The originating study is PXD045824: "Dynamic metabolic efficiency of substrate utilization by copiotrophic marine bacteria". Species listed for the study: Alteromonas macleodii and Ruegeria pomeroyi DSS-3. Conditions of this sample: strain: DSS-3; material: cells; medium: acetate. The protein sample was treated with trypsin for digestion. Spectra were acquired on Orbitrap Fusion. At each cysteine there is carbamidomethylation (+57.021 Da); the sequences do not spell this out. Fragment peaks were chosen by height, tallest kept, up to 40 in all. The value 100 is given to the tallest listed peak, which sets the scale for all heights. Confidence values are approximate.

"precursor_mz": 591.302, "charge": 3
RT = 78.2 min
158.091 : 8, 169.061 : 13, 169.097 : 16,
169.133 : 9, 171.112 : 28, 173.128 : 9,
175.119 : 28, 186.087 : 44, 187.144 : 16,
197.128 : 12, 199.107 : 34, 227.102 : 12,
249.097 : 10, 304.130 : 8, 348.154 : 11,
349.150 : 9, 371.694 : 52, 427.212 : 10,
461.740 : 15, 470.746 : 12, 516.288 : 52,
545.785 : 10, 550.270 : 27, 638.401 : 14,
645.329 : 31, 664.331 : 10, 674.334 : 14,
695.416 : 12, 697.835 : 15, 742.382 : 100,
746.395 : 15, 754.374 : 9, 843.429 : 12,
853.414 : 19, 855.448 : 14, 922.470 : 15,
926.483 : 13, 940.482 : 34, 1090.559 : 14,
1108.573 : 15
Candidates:
  ANYTTLPAPTPEGGLNR (near certain)
Modified residues: none; Molecular formula: C77H122N22O26; Explained intensity: 70%; Source protein: RNA polymerase sigma factor RpoH (rpoH-2, Q5LTK5); Protein positions: 2-18; Species: Ruegeria pomeroyi; Order taken from the database: A1-N2, T4-L6, P7-A8, G13-N16
Peak assignments: 175.119 y1, 516.288 y5, 645.329 y6, 742.382 y7, 371.694 y7^2, 843.429 y8, 940.482 y9, 470.746 y9^2, 1108.573 y11, 186.087 b2, 349.150 b3, 664.331 b6, 922.470 y9-H2O, 461.740 y9-H2O^2, 1090.559 y11-H2O, 545.785 y11-H2O^2, 169.061 b2-NH3, 158.091 a2, 169.097 internal PA, 171.112 internal GL, 199.107 internal PT, 227.102 internal PE
Probable second peptide in the scan: HAGQGVPVVACGPLGPVR, charge 3, m/z 590.99; its peaks: 550.270 b6, 638.401 y6, 695.416 y7, 746.395 b8, 855.448 y8, 926.483 y9